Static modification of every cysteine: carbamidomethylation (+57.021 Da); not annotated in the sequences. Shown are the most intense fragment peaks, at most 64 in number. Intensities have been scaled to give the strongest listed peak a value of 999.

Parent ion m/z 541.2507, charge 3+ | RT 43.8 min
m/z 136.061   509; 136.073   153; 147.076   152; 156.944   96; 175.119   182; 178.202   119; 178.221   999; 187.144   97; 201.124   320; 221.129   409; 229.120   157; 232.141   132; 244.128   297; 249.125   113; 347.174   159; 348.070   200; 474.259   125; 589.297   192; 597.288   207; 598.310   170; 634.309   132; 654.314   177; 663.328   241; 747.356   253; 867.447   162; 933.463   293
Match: GAGEGGPYGCK[GG]DALR (fairly confident)
Theoretical neutral mass: 1620.7315 Da
Precursor mass error: -0.7 ppm
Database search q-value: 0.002
Protein: Protein FAM83D (FAM83D, Q9H4H8)
Measured neutral mass: 1620.730 Da
Order not fixed by the main ion series: G1-A2, G3-E4, P7-Y8, G9-K11, D12-L14
Fragment matches: 136.073 [immonium Y], 175.119 [y1], 229.120 [y4-17(2+)], 474.259 [y4], 597.288 [y9(2+)], 654.314 [y11(2+)], 747.356 [y13(2+)], 933.463 [y7]

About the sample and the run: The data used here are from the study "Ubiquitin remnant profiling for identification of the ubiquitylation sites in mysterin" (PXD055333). The sample was taken from Homo sapiens. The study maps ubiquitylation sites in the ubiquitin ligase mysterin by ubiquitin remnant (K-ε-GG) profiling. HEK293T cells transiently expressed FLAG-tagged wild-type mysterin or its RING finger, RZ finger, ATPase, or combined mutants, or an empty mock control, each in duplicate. Protein cleavage by trypsin. The fragmentation method was HCD, and the measurements were made on Orbitrap Fusion Lumos.